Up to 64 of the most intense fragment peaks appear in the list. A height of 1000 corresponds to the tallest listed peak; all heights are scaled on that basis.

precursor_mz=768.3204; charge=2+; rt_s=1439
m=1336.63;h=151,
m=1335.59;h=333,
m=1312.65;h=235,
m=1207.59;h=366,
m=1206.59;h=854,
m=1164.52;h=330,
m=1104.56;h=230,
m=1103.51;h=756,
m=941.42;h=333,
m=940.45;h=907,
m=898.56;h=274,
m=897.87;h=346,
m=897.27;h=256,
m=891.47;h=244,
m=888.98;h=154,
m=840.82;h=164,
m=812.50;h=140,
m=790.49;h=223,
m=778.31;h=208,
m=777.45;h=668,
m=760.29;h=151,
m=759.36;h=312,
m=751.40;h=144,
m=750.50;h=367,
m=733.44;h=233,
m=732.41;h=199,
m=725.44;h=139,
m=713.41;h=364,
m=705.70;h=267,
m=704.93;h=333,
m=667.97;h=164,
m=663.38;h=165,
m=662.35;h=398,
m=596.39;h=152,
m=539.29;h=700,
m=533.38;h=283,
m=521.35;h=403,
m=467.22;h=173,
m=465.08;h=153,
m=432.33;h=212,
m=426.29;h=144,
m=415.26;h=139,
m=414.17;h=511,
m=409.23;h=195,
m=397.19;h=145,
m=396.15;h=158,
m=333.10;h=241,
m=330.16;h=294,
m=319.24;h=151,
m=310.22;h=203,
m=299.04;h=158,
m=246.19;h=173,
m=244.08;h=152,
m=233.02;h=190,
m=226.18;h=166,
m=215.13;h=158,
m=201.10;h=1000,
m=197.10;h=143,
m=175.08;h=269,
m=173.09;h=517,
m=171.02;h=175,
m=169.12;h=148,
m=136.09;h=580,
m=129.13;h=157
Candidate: AEECYYDETVASR - almost certain
Modifications: none | Chemical formula: C64H94N16O26S | Intensity explained: 49% | Organism: Mus musculus | Residues the ladder does not order: A1-E2, A11-S12
Labelled peaks:
mz,ion
175.08,y1
333.10,y3
432.33,y4
533.38,y5
662.35,y6
777.45,y7
940.45,y8
1103.51,y9
1206.59,y10
1335.59,y11
201.10,b2
330.16,b3
244.08,y2-H2O
173.09,a2
759.36,precursor-H2O(2+)
136.09,immonium Y
663.38,y6 13C
778.31,y7 13C
941.42,y8 13C
1104.56,y9 13C
1207.59,y10 13C
1336.63,y11 13C

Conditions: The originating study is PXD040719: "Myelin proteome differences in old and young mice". The sample originates from Mus musculus. Conditions of this sample: strain: C57BL/6J; material: sciatic nerve myelin fraction (pooled nerves); extract: myelin isolated by sucrose gradient ultracentrifugation. Proteins were subjected to digestion with trypsin. Instrument used: Orbitrap Fusion Lumos. Fragmentation used: HCD. Fragment tolerance: 0.5 m/z.